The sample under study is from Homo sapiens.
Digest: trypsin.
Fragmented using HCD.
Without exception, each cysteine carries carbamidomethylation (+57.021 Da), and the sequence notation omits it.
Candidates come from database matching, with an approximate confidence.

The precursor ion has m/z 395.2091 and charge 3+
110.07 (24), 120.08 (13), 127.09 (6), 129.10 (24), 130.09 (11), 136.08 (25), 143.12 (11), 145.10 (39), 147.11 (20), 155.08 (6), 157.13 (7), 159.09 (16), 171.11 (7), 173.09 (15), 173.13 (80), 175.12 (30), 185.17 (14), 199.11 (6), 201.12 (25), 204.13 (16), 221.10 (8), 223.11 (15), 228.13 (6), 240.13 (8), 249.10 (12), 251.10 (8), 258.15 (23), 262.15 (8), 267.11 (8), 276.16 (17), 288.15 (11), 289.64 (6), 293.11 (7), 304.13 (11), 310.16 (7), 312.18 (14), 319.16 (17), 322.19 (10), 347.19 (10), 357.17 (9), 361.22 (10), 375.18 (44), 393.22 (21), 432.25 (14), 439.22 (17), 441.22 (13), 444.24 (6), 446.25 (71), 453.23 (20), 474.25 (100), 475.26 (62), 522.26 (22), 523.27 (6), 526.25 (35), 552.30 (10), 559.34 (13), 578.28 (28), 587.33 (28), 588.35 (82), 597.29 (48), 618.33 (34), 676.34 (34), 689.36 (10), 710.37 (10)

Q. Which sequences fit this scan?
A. RMSVLASYEK (almost certain)

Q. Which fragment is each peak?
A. 129.10: y1-H2O, 130.09: y1-NH3, 136.08: imm. Y, 147.11: y1, 258.15: y2-H2O, 276.16: y2, 288.15: b2, 347.19: a3, 357.17: b3-H2O, 375.18: b3, 439.22: y3, 446.25: a4, 474.25: b4, 526.25: y4, 559.34: a5, 587.33: b5, 597.29: y5, 710.37: y6

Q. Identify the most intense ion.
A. The annotation at m/z 474.25 is b4, which stands for the first 4 residues (RMSV), charge 1+.

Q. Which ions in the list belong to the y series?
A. y1, y2, y3, y4, y5 and y6.

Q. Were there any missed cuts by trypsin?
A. Total missed: 1 (after R1).